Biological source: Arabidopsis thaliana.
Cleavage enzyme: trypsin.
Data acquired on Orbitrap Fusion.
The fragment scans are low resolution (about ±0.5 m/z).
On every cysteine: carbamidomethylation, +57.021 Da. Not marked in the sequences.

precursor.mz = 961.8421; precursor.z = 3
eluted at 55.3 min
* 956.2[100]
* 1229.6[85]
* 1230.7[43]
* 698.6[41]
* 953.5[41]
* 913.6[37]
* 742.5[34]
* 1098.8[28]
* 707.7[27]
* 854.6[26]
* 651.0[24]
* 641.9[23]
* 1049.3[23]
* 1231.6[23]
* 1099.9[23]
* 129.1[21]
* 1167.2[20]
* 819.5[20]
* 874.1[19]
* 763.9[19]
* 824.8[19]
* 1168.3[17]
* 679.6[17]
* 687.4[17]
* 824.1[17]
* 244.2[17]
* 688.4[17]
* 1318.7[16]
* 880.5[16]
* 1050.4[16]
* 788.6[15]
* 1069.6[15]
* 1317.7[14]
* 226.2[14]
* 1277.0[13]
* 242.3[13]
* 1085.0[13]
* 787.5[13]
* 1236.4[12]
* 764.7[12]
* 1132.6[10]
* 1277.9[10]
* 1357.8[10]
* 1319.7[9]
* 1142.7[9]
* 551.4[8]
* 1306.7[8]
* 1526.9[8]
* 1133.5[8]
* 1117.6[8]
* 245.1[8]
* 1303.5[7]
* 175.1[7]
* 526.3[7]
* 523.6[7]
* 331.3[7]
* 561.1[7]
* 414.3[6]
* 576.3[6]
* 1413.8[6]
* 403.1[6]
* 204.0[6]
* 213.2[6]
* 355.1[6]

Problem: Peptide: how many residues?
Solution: Number of residues: 27.

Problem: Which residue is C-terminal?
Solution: Lysine, written K.

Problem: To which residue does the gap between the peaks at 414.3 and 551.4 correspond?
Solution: Gap 137.1: histidine (H), residue mass 137.1.

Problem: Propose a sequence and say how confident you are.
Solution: ALNDHHVLLEGTLLKPNMVTPGSDSPK 0.99

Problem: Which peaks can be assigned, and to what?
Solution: [(956.2, "parent-H2O³⁺"), (1229.6, "y12"), (1230.7, "y12 iso1"), (698.6, "b13-H2O²⁺"), (913.6, "b26³⁺"), (1098.8, "y21²⁺"), (707.7, "b13²⁺"), (651.0, "b12²⁺"), (1049.3, "y20²⁺"), (129.1, "y1-H2O"), (1167.2, "y22²⁺ or b22-H2O²⁺"), (763.9, "b14²⁺"), (679.6, "y13²⁺"), (687.4, "y7"), (824.1, "y23³⁺"), (244.2, "y2"), (788.6, "y8"), (226.2, "y2-H2O"), (1277.0, "b24²⁺"), (787.5, "b7"), (1132.6, "y11"), (1357.8, "y13"), (1142.7, "b10"), (551.4, "b5"), (1526.9, "b14"), (1133.5, "y11 iso1"), (331.3, "y3"), (414.3, "b4"), (1413.8, "b13")]

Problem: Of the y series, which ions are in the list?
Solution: y2, y3, y7, y8, y11, y12, y13, y20, y21 and y23.

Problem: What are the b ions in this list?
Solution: b4, b5, b7, b10, b12, b13, b14, b24 and b26.

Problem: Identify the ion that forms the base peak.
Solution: The ion parent-H2O³⁺ accounts for m/z 956.2: the whole peptide after loss of water.

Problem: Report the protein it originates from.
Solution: Fructose-bisphosphate aldolase 5, cytosolic (FBA5, O65581), residues 211 to 237; it is shared, with other genes numbering 1.